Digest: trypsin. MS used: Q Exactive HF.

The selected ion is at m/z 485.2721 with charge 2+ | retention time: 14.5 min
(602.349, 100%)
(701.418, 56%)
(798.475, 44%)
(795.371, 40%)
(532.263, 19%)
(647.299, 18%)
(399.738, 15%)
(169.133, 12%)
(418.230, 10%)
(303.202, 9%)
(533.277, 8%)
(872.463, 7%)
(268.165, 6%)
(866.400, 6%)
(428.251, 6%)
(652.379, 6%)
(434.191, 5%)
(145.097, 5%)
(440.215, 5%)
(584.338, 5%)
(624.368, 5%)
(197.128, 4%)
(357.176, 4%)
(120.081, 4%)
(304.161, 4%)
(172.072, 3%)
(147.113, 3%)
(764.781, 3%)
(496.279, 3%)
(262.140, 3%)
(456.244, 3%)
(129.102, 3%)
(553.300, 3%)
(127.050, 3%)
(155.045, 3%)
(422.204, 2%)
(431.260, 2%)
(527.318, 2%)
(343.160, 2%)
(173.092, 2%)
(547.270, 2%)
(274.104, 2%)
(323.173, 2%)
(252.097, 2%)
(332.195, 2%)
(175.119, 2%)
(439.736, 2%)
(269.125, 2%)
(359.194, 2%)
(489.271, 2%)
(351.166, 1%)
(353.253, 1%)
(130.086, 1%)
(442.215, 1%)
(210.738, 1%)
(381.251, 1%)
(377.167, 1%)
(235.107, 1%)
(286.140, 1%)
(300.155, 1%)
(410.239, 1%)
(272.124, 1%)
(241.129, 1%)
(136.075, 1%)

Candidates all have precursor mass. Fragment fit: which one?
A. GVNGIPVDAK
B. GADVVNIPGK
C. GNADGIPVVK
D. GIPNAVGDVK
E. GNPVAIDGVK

E, GNPVAIDGVK.

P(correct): 0.99
Peaks accounted for: 129.102 = y1-H2O, 130.086 = y1-NH3, 147.113 = y1, 155.045 = b2-NH3, 169.133 = PV-CO internal, 172.072 = b2, 197.128 = PV internal, 241.129 = a3, 252.097 = b3-NH3, 268.165 = PVA internal, 269.125 = b3, 272.124 = DGV internal, 286.140 = IDG internal, 300.155 = AID internal, 303.202 = y3, 351.166 = b4-NH3, 357.176 = AIDG internal, 381.251 = PVAI internal, 399.738 = y8++, 418.230 = y4, 422.204 = b5-NH3, 496.279 = PVAID internal, 553.300 = PVAIDG internal, 584.338 = y6-H2O, 602.349 = y6, 701.418 = y7, 798.475 = y8